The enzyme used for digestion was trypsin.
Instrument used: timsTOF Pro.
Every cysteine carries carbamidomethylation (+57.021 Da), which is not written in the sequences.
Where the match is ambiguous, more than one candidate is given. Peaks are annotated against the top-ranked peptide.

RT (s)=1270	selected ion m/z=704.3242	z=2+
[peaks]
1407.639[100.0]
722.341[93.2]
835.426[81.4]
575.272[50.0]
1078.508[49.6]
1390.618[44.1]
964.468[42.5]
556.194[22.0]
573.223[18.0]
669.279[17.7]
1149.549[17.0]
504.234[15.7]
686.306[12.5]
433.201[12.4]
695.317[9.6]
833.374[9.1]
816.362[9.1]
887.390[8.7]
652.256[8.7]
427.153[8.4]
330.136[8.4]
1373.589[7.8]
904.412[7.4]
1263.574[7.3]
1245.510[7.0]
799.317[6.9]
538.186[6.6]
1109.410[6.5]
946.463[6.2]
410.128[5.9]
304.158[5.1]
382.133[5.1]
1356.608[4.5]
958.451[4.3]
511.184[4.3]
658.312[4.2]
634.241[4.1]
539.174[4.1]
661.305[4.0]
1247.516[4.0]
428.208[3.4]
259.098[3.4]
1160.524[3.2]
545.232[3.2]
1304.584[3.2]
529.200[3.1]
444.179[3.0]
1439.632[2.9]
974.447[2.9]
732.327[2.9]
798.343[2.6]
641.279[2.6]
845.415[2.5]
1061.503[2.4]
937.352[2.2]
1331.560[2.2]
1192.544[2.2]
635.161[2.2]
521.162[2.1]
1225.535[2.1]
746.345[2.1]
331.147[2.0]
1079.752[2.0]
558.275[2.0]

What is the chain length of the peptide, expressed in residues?
Residues: 13.

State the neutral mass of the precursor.
1406.634 Da, the result of (m/z minus 1.00728) times 2.

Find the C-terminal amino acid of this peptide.
That is arginine (R).

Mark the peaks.
b_3 at 259.098; y_2 at 304.158; b_4 at 330.136; b_5-NH3 at 427.153; internal ANEL at 428.208; y_3 at 433.201; b_5 at 444.179; y_4 at 504.234; b_6-NH3 at 556.194; b_6 at 573.223; y_5 at 575.272; a_7 at 658.312; b_7-NH3 at 669.279; b_7 at 686.306; parent-H2O²⁺ at 695.317; y_6 at 722.341; b_8 at 833.374; y_7 at 835.426; b_9-NH3 at 887.390; b_9 at 904.412; y_8-H2O at 946.463; y_8 at 964.468; y_9 at 1078.508; y_10 at 1149.549; y_11 at 1263.574; parent at 1407.639

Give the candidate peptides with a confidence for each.
#1 SGNANELFAAEER (99%)